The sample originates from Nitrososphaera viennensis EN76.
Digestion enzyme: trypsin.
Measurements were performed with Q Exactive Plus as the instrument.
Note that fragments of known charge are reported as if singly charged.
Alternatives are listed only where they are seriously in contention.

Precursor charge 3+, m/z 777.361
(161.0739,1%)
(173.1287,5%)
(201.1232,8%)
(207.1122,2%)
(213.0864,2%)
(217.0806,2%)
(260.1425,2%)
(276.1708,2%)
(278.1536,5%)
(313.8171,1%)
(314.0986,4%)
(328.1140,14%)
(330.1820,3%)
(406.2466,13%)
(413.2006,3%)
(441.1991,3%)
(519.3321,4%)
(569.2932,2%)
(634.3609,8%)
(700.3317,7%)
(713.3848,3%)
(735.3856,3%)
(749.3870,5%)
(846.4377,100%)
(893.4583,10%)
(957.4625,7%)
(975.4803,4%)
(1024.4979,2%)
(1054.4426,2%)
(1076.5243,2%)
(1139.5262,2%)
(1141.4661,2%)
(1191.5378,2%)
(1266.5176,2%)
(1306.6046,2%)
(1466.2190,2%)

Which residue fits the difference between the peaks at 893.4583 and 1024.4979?
For a gap of 131.0396, the match is methionine (M), with residue mass 131.0405.

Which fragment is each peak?
a2 = 173.1287; b2 = 201.1232; internal PD = 213.0864; internal DT = 217.0806; y2-H2O = 260.1425; internal FK = 276.1708; y2 = 278.1536; internal PDD = 328.1140; b3-H2O = 330.1820; y3 = 406.2466; internal PDDI = 441.1991; y4 = 519.3321; internal PDDIK = 569.2932; y5 = 634.3609; internal PDDIKM = 700.3317; b7 = 735.3856; y6 = 749.3870; y7 = 846.4377; b9 = 893.4583; y8-H2O = 957.4625; y8 = 975.4803; b10 = 1024.4979; y9 = 1076.5243; b11 = 1139.5262; y10 = 1191.5378; y11 = 1306.6046

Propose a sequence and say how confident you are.
ISFKAGMTGMDDTEPDDIKMK (confidence 99%)